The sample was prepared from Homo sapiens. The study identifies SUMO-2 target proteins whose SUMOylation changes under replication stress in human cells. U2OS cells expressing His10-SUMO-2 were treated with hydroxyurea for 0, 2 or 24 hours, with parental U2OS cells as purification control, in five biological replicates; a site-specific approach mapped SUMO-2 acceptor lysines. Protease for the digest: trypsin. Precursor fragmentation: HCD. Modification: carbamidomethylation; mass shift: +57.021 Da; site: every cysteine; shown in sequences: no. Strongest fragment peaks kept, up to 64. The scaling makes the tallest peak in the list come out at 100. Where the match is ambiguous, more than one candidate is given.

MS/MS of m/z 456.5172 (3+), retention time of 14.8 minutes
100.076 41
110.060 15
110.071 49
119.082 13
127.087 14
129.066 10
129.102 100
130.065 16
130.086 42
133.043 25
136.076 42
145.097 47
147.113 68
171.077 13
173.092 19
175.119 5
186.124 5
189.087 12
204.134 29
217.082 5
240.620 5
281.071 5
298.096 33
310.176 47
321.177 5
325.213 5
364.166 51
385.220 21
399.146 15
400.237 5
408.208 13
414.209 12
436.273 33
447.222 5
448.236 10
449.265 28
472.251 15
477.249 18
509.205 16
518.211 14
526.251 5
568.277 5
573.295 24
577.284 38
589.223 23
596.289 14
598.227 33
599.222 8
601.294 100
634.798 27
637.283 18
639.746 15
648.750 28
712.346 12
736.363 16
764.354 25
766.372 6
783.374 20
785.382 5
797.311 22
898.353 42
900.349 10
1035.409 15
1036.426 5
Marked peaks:
147.113: y1 +K
204.134: y2 +G
364.166: y3 +C
477.249: y4 +I
637.283: y5 +C
797.311: y6 +C
898.353: y7 +T
1035.409: y8 +H
518.211: y8++
598.227: y9++ +C
648.750: y10++ +T
173.092: b2 +AT
129.102: y1-H2O
130.086: y1-NH3
186.124: y2-H2O
509.205: y8-H2O++
589.223: y9-H2O++
639.746: y10-H2O++
145.097: a2
399.146: int(TCH)
110.071: H immonium
133.043: C(cam) immonium
Putative IDs:
* ATCHTCCICGK, very strong, 99%
Elemental formula: C51H86N18O18S4; Calculated mass: 1366.5250 Da; From protein: Zinc finger protein 516 (ZNF516, Q92618); Residues whose order the peaks leave open: none